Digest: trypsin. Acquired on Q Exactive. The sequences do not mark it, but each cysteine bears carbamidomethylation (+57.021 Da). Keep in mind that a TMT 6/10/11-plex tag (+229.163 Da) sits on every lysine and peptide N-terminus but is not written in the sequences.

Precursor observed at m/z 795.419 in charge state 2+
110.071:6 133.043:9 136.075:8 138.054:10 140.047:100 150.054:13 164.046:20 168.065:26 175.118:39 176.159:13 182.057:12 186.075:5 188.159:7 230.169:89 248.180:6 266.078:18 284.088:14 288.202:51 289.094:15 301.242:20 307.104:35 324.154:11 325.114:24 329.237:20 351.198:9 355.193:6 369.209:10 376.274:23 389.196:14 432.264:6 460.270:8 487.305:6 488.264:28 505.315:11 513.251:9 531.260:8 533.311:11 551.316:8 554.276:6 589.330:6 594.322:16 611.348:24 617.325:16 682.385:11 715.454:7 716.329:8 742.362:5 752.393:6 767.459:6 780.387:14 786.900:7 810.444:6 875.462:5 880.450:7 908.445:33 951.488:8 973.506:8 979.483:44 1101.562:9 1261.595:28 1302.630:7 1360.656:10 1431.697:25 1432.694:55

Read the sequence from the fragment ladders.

With m/z 795.419 and charge 2+, the precursor has a neutral mass of 1588.823 Da.

y series, read from the C-terminus, starting from water plus a proton (19.018):
y1 175.118: +156.100 = R
y2 288.202: +113.084 = L/I
y(n) 611.348: +323.146 = perhaps H + W (order unknown)
y(n) 682.385: +71.037 = A
y(n) 810.444: +128.059 = Q
y(n) 973.506: +163.062 = Y
y(n) 1101.562: +128.056 = Q
y(n) 1261.595: +160.033 = C(+57.02)
Whole peptide (MH+) minus the last y ion: 328.24 = V with the terminal +229.16

We read the b series from the N-terminus, starting from a proton (1.007):
b1 329.237: +328.230 = V with the terminal +229.16
b3 617.325: +288.088 = perhaps C(+57.02) + Q (order unknown)
b4 780.387: +163.062 = Y
b5 908.445: +128.058 = Q
b6 979.483: +71.038 = A
b(n) 1302.630: +323.147 = perhaps H + W (order unknown)
Step from the final b ion to the whole peptide (MH+ - H2O): 269.19 = perhaps L/I + R (order unknown)

The steps fix VCQYQA<gap 323.147>LR, where a mass stands for residues that they leave open. Each L may be isoleucine.

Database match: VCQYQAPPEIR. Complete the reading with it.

PPE weighs 323.148, for the gap of 323.147.
The whole peptide comes to 1588.823 Da, against 1588.823 measured.

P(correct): 0.99
Assignments:
C(cam) immonium	133.043
Y immonium	136.075
y_1	175.118
whole tag	230.169
y_2	288.202
a_1	301.242
int PPE	324.154
b_1	329.237
a_3	589.330
y_5-NH3	594.322
y_5	611.348
b_3	617.325
y_6	682.385
a_4	752.393
b_4	780.387
parent-NH3++	786.900
y_7	810.444
a_5	880.450
b_5	908.445
a_6	951.488
y_8	973.506
b_6	979.483
y_9	1101.562
y_10	1261.595
b_9	1302.630